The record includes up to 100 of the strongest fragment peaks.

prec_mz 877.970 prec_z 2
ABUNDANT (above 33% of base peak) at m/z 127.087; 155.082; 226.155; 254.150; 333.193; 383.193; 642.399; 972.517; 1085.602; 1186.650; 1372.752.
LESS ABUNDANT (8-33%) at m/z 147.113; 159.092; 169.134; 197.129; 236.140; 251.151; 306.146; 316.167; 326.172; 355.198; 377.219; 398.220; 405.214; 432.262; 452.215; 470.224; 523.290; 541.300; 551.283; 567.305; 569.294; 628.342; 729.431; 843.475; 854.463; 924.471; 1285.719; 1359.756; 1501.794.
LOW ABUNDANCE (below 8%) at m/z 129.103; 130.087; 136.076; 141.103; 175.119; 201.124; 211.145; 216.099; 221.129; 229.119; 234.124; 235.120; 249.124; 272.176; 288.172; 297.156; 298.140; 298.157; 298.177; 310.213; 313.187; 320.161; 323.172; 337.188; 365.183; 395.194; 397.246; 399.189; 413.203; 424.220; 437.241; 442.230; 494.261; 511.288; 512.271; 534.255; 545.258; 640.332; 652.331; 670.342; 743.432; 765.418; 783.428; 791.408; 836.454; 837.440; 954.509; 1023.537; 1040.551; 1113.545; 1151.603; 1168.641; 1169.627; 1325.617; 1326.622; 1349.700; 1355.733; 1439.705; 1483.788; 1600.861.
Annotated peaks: 1186.650: y10, 155.082: b2, 333.193: y2, 642.399: y5, 972.517: y8, 254.150: b3, 1085.602: y9, 127.087: a2, 1372.752: y12, 226.155: a3, 383.193: b4, 843.475: y7, 1285.719: y11, 169.134: int(PV-CO), 326.172: int(PVE), 1501.794: y13, 729.431: y6, 355.198: a4, 432.262: y3, 147.113: y1, 159.092: immonium W, 551.283: b6-H2O, 541.300: a6, 197.129: int(PV), 470.224: b5, 236.140: b3-H2O, 452.215: b5-H2O, 569.294: b6, 316.167: y2-NH3, 310.213: int(PLV), 652.331: b7-H2O, 129.103: y1-H2O, 130.087: y1-NH3, 1169.627: y10-NH3, 954.509: y8-H2O, 765.418: b8-H2O, 1600.861: y14, 670.342: b7, 1483.788: y13-H2O, 365.183: b4-H2O, 512.271: int(PVESV), 413.203: int(PVES), 298.177: int(SPL), 1168.641: y10-H2O, 211.145: int(PL), 1113.545: b11, 442.230: a5, 201.124: int(VT), 1355.733: y12-NH3, 783.428: b8, 397.246: int(SPLV), 229.119: int(VE)
Putative peptide: GPVESVTLENSPLVWK (confidence 0.99)
Modifications: none | Chemical formula: C80H127N19O25 | Intensity explained: 74% | Bond coverage: 13 of 15 | Source protein: Striatin-4 (STRN4, Q9NRL3) | Organism: Homo sapiens | Observed mass: 1753.925 Da | Order taken from the database: G1-P2, P12-L13

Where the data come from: Sample from Homo sapiens. Recorded for this sample: material: bladder tissue; method: LC-MS/MS, Q Exactive HF. Fragmented using HCD.